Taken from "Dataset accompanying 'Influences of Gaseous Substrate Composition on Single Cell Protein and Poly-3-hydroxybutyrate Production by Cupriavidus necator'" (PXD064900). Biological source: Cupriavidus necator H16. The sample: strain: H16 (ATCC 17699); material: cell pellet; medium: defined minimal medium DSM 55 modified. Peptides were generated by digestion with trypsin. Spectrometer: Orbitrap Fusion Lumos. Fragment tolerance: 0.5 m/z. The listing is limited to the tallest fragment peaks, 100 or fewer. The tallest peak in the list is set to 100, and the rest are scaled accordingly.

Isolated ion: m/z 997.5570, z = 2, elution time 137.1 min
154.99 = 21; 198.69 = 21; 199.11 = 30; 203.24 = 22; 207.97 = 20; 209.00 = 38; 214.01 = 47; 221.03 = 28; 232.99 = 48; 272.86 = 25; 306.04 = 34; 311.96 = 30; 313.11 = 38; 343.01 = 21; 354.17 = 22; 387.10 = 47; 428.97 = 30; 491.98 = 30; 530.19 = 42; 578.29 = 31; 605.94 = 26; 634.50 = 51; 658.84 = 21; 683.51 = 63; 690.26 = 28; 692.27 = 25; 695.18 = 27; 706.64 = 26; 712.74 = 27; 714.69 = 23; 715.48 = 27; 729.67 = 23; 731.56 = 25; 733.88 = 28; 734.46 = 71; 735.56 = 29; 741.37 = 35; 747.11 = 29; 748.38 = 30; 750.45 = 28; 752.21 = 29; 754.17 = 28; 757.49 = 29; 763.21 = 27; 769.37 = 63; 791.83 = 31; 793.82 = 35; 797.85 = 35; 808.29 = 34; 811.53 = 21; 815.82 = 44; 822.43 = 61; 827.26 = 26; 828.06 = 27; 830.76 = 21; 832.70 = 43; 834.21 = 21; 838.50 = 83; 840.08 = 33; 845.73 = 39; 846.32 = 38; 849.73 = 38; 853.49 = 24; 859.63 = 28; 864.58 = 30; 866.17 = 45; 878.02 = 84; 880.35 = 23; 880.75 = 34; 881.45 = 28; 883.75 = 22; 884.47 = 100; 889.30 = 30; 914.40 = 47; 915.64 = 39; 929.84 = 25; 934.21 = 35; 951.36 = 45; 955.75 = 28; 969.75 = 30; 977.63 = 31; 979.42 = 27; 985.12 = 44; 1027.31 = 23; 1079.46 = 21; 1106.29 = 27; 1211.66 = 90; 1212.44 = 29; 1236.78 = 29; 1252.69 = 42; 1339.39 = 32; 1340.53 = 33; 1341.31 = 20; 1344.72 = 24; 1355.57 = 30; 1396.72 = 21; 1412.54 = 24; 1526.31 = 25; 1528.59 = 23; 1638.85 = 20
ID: NVVVSVGGAPSIPDAFVPLR [probable]
Modifications: none; Monoisotopic mass: 1993.0997 Da; Precursor error: -0.1 ppm; Backbone bonds with an ion: 10 of 19; Source protein: Lysine/ornithine N-monooxygenase (pvdA, Q0K0K9); Residues: 175-194; Organism: Cupriavidus necator; Neutral mass: 1993.099 Da
Fragment annotation: 214.01 = b2, 313.11 = b3, 695.18 = b8-NH3, 748.38 = y15^2, 791.83 = y16^2, 880.35 = b10, 914.40 = y8, 1027.31 = y9, 1211.66 = y11, 1339.39 = y13, 1340.53 = y13 13C, 1396.72 = y14